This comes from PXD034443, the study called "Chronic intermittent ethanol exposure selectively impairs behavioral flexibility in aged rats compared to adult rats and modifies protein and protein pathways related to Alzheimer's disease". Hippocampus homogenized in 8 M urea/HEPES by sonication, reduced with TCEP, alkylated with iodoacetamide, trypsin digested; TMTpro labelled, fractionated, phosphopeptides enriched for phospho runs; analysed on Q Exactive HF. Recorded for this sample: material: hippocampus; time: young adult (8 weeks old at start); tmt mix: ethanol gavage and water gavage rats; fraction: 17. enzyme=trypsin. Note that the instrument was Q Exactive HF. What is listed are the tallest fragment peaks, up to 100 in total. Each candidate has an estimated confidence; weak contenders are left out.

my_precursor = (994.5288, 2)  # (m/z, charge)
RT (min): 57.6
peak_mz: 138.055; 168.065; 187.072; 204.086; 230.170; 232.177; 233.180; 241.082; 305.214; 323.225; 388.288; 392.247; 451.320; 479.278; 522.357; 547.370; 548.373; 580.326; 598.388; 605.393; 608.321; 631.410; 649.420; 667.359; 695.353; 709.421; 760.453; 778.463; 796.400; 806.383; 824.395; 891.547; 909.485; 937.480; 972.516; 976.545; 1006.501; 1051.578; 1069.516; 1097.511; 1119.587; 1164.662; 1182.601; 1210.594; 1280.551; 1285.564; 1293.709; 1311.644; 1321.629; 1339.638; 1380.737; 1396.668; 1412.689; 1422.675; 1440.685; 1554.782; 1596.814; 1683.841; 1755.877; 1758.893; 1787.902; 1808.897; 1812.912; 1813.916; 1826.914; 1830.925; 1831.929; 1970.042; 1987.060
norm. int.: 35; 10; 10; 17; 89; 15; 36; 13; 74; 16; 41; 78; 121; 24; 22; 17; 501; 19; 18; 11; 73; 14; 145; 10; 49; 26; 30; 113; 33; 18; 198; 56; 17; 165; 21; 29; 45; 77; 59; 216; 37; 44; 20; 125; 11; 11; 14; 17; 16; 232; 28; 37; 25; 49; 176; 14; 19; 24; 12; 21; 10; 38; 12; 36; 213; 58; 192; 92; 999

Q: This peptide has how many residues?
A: It contains 12 residues.

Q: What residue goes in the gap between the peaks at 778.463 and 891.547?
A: The observed gap, 113.084, agrees with the residue mass of leucine or isoleucine (L/I), 113.084.

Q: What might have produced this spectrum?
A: (+304.21)-SSESELC(+57.02)IETPK(+304.21)
Confidence: 99%
Other candidates: none

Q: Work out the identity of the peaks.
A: 451.320 is y1 +K(+304.21) | 548.373 is y2 +P | 649.420 is y3 +T | 778.463 is y4 +E | 891.547 is y5 +I | 1051.578 is y6 +C(+57.02) | 1164.662 is y7 +L | 1293.709 is y8 +E | 1380.737 is y9 +S | 1596.814 is y11 +SE | 392.247 is b1 +(+304.21)-S | 479.278 is b2 +S | 608.321 is b3 +E | 695.353 is b4 +S | 824.395 is b5 +E | 937.480 is b6 +L | 1097.511 is b7 +C(+57.02) | 1210.594 is b8 +I | 1339.638 is b9 +E | 1440.685 is b10 +T | 631.410 is y3-H2O | 760.453 is y4-H2O | 806.383 is b5-H2O | 1321.629 is b9-H2O | 1422.675 is b10-H2O | 580.326 is a3 | 667.359 is a4 | 796.400 is a5 | 909.485 is a6 | 1069.516 is a7 | 1182.601 is a8 | 1311.644 is a9 | 1412.689 is a10 | 305.214 is intact tag

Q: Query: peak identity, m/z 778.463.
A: Peak at m/z 778.463, assigned y4: the last 4 residues (ETPK), charge 1+.